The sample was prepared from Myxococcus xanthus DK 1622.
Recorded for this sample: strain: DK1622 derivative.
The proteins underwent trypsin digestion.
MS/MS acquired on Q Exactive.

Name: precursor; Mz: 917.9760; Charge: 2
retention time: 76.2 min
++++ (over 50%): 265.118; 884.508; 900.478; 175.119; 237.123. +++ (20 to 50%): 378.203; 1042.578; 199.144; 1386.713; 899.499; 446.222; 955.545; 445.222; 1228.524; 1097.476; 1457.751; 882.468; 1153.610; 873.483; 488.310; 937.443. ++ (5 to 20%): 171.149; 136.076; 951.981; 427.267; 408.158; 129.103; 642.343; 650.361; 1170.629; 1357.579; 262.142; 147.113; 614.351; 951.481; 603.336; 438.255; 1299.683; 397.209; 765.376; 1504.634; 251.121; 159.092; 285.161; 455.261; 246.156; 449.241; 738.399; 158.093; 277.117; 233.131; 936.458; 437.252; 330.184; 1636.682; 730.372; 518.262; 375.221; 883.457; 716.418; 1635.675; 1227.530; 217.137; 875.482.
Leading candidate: TYLASEQSAPALDLLDK
P(correct): 99%
PTMs: none; Elemental formula: C81H131N19O29; Precursor error: +0.8 ppm; Intensity explained: 46%; Bonds covered: 14 of 16; Protein match: TolB protein protein (MXAN_2422, Q1D9N1); Position in protein: 477-493; Species: Myxococcus xanthus; Stretches of unproven order: T1-Y2, P10-A11
Assigned peaks:
| m/z | ion |
|---|---|
| 129.103 | y1-18 |
| 136.076 | imm(Y) |
| 147.113 | y1 |
| 237.123 | a2 |
| 262.142 | y2 |
| 265.118 | b2 |
| 375.221 | y3 |
| 378.203 | b3 |
| 397.209 | PALD internal |
| 449.241 | b4 |
| 488.310 | y4 |
| 518.262 | b5-18 |
| 603.336 | y5 |
| 716.418 | y6 |
| 884.508 | y8 |
| 955.545 | y9 |
| 1042.578 | y10 |
| 1153.610 | y11-17 |
| 1170.629 | y11 |
| 1299.683 | y12 |
| 1386.713 | y13 |
| 1457.751 | y14 |